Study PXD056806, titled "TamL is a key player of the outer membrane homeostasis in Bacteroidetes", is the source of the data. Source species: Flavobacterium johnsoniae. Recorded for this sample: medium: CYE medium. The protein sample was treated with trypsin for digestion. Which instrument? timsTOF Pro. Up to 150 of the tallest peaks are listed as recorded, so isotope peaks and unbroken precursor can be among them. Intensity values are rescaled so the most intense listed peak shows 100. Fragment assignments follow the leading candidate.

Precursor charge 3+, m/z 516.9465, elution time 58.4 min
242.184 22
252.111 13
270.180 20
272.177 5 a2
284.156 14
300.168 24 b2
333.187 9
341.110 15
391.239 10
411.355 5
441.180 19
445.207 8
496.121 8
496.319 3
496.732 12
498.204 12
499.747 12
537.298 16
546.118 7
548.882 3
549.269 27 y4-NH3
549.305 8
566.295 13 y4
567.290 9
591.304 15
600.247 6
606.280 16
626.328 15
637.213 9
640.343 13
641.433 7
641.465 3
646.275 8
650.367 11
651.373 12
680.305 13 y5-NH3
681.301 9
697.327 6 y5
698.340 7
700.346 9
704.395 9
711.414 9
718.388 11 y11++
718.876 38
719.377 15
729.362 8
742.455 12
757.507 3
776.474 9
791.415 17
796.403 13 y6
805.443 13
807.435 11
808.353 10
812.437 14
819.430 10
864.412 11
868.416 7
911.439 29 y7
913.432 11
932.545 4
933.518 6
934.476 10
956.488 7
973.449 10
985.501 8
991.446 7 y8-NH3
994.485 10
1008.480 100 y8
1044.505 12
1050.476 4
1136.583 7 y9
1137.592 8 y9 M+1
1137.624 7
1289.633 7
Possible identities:
- IWLKPDVMQQYK, 99%
Mods: none
Theoretical neutral mass: 1547.8170 Da
Error: +0.4 ppm
Bonds covered: 8 of 11
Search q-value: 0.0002
Protein: Transporter, hydrophobe/amphiphile efflux-1 (HAE1) family (Fjoh_4131, A5FCD3)
Position in protein: 187-198
Order not fixed by the main ion series: Q9-K12